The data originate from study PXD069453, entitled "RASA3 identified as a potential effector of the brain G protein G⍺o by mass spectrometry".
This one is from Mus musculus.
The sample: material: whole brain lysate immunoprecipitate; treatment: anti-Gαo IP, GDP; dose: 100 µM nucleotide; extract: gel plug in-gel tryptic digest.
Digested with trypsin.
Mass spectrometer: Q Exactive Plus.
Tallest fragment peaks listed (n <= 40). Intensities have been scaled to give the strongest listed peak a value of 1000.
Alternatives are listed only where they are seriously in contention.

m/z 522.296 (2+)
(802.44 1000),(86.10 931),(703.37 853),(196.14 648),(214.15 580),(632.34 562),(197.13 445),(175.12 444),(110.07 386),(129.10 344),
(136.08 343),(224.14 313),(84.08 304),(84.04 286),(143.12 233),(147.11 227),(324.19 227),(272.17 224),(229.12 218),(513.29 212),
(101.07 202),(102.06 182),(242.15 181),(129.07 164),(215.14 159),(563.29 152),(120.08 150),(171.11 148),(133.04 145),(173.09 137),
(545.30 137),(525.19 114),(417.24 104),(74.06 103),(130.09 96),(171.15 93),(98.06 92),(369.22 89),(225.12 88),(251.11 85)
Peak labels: {"84.04": "imm E-H2O", "86.10": "imm L/I", "101.07": "a1+", "102.06": "imm E", "143.12": "internal VA-CO", "171.11": "internal VA", "175.12": "y1+", "214.15": "a2+", "224.14": "b2-H2O+", "225.12": "b2-NH3+", "242.15": "b2+", "324.19": "b3-NH3+", "417.24": "y3+", "513.29": "precursor-H2O++", "545.30": "y4+", "632.34": "y5+", "703.37": "y6+", "802.44": "y7+"}
Interpretation: QIVASQLER (confidence 99%)
PTMs: none
Bonds covered: 6 of 8